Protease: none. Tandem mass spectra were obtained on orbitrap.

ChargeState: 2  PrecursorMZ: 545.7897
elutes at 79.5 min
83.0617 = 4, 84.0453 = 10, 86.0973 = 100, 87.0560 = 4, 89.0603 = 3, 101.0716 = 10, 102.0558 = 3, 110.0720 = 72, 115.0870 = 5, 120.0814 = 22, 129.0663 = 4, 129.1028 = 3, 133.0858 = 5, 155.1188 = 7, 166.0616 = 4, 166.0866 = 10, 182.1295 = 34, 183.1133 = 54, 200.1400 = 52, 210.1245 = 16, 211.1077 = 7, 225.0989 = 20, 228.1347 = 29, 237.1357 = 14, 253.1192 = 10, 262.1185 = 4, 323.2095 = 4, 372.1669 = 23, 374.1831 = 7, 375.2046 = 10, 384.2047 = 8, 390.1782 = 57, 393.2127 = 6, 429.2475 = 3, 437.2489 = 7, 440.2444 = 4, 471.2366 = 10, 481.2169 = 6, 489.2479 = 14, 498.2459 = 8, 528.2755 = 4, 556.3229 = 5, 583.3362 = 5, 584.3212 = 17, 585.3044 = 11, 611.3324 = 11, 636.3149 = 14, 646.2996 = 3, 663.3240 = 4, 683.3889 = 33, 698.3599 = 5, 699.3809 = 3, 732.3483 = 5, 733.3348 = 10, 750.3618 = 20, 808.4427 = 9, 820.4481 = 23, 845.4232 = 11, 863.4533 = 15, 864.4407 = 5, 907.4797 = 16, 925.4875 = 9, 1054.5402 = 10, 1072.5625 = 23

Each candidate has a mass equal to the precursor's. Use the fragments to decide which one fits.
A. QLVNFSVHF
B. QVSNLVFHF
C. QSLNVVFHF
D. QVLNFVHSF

Option D.

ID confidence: firm
Fragment ions:
m/z 84.05: Imm-Q-NH3
m/z 86.10: Imm-L/I
m/z 87.06: Imm-N
m/z 101.07: a1
m/z 110.07: Imm-H
m/z 120.08: Imm-F
m/z 166.09: y1
m/z 200.14: a2
m/z 210.12: b2-H2O
m/z 211.11: b2-NH3
m/z 225.10: internal HS
m/z 228.13: b2
m/z 237.14: internal VH
m/z 253.12: y2
m/z 262.12: internal NF
m/z 323.21: b3-H2O
m/z 372.17: y3-H2O
m/z 375.20: internal LNF
m/z 384.20: internal FVH
m/z 390.18: y3
m/z 437.25: b4-H2O
m/z 471.24: y4-H2O
m/z 489.25: y4
m/z 498.25: internal NFVH
m/z 584.32: b5-H2O
m/z 585.30: b5-NH3
m/z 636.31: y5
m/z 683.39: b6-H2O
m/z 732.35: y6-H2O
m/z 733.33: y6-NH3
m/z 750.36: y6
m/z 820.45: b7-H2O
m/z 907.48: b8-H2O
m/z 925.49: b8